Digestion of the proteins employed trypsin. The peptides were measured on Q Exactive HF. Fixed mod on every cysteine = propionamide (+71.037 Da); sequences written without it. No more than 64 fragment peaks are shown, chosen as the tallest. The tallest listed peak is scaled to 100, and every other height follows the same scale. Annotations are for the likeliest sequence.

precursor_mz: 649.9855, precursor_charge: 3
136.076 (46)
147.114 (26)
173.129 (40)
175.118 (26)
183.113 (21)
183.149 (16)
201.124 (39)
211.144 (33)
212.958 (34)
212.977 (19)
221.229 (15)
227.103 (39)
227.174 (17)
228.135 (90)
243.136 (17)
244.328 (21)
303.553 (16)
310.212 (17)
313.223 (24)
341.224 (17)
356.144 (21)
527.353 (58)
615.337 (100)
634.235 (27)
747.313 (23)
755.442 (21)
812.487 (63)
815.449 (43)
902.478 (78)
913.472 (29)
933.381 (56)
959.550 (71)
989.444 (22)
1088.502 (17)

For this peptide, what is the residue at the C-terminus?
K, that is, lysine.

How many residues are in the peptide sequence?
Its length is 17 residues.

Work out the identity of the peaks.
147.114 = y1 +K, 615.337 = y5, 815.449 = y7 +SL, 902.478 = y8 +S, 227.103 = b2 +PE, 356.144 = b3 +E, 634.235 = b5 +YD, 747.313 = b6 +L, 933.381 = b8 +AD, 136.076 = imm(Y)

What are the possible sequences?
PEEYDLADLSSLPEIEK (confidence 99%)